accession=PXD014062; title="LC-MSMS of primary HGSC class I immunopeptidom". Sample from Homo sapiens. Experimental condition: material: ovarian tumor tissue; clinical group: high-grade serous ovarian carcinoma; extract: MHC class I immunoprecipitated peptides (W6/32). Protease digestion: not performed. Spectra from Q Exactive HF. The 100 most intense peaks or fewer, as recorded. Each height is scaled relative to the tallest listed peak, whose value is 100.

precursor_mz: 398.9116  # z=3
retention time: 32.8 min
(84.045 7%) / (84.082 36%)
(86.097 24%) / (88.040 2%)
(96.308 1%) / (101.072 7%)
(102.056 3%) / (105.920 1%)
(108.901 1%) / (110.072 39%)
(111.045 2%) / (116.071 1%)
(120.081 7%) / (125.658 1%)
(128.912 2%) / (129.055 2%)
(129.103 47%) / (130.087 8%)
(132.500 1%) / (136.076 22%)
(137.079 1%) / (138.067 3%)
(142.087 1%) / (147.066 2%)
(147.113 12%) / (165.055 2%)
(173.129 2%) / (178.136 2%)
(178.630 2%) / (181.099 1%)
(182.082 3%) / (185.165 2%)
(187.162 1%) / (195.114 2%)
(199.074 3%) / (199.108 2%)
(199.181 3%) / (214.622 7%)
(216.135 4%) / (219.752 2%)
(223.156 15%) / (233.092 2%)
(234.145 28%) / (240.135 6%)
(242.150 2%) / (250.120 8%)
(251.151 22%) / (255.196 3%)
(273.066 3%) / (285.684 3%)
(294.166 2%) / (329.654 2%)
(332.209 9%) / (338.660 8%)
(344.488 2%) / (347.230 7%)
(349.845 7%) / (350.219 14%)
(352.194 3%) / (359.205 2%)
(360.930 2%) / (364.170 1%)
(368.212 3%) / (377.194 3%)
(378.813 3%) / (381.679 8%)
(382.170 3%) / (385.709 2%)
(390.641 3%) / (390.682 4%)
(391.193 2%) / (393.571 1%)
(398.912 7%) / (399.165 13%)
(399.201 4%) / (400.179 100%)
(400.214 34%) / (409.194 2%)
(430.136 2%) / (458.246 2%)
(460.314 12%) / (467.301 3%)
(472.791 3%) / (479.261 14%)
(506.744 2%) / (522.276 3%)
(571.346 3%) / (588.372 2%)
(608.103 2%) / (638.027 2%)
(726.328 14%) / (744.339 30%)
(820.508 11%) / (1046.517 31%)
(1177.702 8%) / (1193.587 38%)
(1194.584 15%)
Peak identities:
ion	m/z
y1-H2O	129.103
imm. H	110.072
imm. K-NH3	84.082
y2	234.145
imm. L/I	86.097
b2	251.151
a2	223.156
y4	460.314
y1	147.113
y1-NH3	130.087
y3	347.230
p+++	398.912
imm. E-H2O	84.045
y2-H2O	216.135
b7++	368.212
imm. E	102.056
y9++	472.791
b7-H2O++	359.205
Putative peptide: HIIEGKGLISK 99%
Chemical formula: C54H95N15O15
Precursor error: -0.2 ppm
Bond coverage: 5 of 10
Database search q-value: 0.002
Source protein: Regulator of G-protein signaling 3 (RGS3, P49796)
Species: Homo sapiens